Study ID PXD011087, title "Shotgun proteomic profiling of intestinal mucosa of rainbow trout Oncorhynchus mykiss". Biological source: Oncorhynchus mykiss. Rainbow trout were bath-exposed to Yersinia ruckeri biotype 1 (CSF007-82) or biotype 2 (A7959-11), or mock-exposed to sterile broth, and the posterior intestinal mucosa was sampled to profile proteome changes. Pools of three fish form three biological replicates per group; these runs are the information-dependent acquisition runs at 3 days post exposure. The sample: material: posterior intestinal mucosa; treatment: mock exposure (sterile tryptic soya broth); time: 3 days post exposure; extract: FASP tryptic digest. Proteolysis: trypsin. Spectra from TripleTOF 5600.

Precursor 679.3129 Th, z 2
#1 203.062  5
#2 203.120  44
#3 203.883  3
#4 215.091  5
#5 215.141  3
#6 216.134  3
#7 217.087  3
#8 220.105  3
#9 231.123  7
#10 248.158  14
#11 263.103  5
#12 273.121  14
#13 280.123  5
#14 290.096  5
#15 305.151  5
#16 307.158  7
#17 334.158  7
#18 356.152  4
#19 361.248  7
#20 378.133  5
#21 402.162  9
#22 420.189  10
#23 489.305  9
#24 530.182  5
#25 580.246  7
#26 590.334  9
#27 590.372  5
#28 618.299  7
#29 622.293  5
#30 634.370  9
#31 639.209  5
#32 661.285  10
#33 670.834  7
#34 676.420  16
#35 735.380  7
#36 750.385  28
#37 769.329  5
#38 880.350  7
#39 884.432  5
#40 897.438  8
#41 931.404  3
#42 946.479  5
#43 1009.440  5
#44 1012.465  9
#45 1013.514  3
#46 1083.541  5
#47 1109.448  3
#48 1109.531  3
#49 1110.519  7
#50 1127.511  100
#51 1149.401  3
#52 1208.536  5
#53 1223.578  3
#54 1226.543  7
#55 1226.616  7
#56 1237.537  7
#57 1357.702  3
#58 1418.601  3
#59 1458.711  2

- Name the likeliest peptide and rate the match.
  MVDDFC(cam)TQLTK
Match confidence: 99%
Next best: none

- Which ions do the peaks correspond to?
  1127.511 -> y9+, 203.120 -> a2+, 750.385 -> y6+, 248.158 -> y2+, 489.305 -> y4+, 1012.465 -> y8+, 897.438 -> y7+, 361.248 -> y3+, 263.103 -> internal DF, 378.133 -> internal DDF, 215.141 -> internal LT

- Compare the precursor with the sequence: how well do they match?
  The error is +4.3 ppm, given a calculated m/z of 679.3100.

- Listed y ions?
  y2, y3, y4, y6, y7, y8 and y9.

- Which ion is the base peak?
  The ion observed at m/z 1127.511 is y9+. It represents the last 9 residues (DDFCTQLTK), charge 1+.